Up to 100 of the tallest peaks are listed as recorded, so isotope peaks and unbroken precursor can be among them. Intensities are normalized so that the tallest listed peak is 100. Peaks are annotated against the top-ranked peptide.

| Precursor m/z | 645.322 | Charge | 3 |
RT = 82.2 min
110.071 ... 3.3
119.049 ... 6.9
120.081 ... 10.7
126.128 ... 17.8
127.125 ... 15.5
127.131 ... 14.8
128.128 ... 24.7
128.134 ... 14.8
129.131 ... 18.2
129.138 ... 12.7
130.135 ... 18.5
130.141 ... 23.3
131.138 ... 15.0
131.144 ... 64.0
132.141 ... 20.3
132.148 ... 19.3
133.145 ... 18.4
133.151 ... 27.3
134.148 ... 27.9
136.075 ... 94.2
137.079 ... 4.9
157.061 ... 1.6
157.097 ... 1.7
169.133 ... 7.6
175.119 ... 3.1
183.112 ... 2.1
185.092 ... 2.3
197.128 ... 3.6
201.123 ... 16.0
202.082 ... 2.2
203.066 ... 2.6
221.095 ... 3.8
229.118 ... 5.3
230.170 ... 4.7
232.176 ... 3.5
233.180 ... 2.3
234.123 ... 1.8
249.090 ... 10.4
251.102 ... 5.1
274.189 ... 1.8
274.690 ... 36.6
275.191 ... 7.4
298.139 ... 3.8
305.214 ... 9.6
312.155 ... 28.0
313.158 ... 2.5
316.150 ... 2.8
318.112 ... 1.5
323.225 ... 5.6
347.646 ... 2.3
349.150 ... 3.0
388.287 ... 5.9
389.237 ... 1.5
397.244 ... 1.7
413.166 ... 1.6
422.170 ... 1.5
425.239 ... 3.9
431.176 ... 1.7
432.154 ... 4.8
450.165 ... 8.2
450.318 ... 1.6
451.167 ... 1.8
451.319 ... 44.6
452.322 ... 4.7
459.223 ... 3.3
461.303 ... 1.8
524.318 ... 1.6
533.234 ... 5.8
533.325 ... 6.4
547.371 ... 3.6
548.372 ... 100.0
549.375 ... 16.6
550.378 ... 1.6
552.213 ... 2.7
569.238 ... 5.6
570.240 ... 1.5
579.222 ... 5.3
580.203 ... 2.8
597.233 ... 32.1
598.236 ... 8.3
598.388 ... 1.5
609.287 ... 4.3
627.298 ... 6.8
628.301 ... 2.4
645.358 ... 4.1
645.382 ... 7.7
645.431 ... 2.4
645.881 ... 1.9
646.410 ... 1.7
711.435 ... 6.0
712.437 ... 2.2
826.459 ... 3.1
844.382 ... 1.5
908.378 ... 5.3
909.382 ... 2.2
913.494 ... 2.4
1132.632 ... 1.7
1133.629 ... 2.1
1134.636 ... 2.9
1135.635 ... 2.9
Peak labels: y1 451.319; y2 548.372; y2^2 274.690; y3 711.435; y4 826.459; y5 913.494; b2 249.090; b4 450.165; b5 597.233; b8 908.378; b2-CH4SO 185.092; b3-H2O 318.112; b4-H2O 432.154; b5-CH4SO 533.234; b5-H2O 579.222; b5-NH3 580.203; b8-CH4SO 844.382; a2 221.095; a4 422.170; a5 569.238; PV-CO internal 169.133; LS-H2O internal 183.112; PV internal 197.128; LS internal 201.123; SN internal 202.082; SD internal 203.066; DL internal 229.118; DLS-H2O internal 298.139; PVD internal 312.155; DLS internal 316.150; SNF internal 349.150; PVDL internal 425.239; DLSD internal 431.176; FPVD internal 459.223; PVDLSD internal 627.298; imm. F 120.081; imm. Y 136.075; whole tag 305.214; reporter 126.128; reporter 127.125; reporter 127.131; reporter 128.128; reporter 128.134; reporter 129.131; reporter 129.138; reporter 130.135; reporter 130.141; reporter 131.138; reporter 131.144; reporter 132.141; reporter 132.148; reporter 133.145; reporter 133.151; reporter 134.148; imm. Y M+1 137.079; y2^2 M+1 275.191; PVD internal M+1 313.158; b4 M+1 451.167; y1 M+1 452.322; y2 M+1 549.375; y2 M+2 550.378; a5 M+1 570.240; b5 M+1 598.236; PVDLSD internal M+1 628.301; y3 M+1 712.437; b8 M+1 909.382
Top hit: M(ox)TSNFPVDLSDYPK(tmtpro) - 0.99
Modified residues: oxidation on M1 and a TMTpro tag on K14
Chemical formula: C80[13C]7H133N17[15N]2O28S
Explained intensity: 90%
Cleavages seen: 9 of 13
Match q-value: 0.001
Species: Homo sapiens
Neutral mass: 1932.944 Da
Stretches of unproven order: M1-T2, S3-N4, P6-D8

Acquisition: The origin of the sample is Homo sapiens. Digested with trypsin. Run on Orbitrap Exploris 480, fragmented with HCD.